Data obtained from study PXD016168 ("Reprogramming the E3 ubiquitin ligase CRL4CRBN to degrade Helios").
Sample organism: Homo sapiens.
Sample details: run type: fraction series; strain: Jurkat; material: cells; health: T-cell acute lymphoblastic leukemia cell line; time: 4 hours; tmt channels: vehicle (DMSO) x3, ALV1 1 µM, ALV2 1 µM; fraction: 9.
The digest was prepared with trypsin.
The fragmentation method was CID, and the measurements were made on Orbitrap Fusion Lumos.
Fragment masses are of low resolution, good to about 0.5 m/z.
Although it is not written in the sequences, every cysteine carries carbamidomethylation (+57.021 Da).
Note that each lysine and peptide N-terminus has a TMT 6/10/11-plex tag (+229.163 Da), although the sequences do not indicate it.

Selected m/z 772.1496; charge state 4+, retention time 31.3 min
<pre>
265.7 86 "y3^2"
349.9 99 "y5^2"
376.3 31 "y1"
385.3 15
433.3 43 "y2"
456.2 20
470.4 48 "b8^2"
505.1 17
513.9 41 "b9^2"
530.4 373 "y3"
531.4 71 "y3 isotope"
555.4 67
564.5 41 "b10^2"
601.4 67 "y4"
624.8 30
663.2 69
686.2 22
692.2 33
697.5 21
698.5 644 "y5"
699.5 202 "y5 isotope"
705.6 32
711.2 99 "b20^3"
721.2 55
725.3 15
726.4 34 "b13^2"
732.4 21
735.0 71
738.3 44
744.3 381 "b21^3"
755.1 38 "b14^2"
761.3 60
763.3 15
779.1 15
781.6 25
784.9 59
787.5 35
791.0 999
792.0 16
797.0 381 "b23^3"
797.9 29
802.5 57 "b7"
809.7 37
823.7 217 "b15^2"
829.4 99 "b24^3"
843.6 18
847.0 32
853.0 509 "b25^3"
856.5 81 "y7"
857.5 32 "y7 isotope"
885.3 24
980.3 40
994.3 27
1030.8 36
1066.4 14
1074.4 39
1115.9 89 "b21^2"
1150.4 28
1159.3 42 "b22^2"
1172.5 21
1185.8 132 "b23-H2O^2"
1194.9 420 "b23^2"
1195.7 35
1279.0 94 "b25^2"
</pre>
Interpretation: AQASGSAHSTPNLGHPEDSGVSAPAPGK 99%
Molecular formula: C125[13C]8H211N37[15N]2O45; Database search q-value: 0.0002; Source protein: E3 ubiquitin-protein ligase BRE1B (RNF40, O75150); Species: Homo sapiens; Stretches of unproven order: A1-A7, P11-L13, P16-G20